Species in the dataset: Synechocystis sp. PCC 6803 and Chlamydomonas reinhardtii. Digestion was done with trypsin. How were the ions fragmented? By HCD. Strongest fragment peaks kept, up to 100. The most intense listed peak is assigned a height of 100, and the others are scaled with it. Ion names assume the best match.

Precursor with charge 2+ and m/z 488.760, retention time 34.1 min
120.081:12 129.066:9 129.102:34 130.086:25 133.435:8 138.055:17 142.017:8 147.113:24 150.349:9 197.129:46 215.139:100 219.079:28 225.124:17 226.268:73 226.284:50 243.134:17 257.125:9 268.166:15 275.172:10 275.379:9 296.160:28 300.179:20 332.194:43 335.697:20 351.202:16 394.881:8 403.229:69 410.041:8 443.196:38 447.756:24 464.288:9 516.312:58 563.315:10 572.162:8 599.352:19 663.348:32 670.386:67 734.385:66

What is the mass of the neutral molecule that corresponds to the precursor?
From (m/z − 1.00728) × 2 we get 975.505 Da.

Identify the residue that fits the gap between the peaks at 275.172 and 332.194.
With a residue mass of 57.021, glycine (G) matches the gap of 57.022.

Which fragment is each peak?
147.11 is y(1) +K, 275.17 is y(2) +Q, 332.19 is y(3) +G, 403.23 is y(4) +A, 516.31 is y(5) +I, 663.35 is y(6) +M[Oxidation], 734.39 is y(7) +A, 243.13 is b(2) +EL, 129.10 is y(1)-H2O, 130.09 is y(1)-NH3, 599.35 is y(6)-CH4SO, 670.39 is y(7)-CH4SO, 225.12 is b(2)-H2O, 296.16 is b(3)-H2O, 443.20 is b(4)-H2O, 215.14 is a(2), 129.07 is internal-AG, 219.08 is internal-AM[Oxidation], 257.13 is internal-AGQ

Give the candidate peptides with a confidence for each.
ELAM[Oxidation]IAGQK, 0.99

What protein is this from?
Large ribosomal subunit protein uL5c (rpl5, Q8HTL1, Chlamydomonas reinhardtii), residues 57 to 65.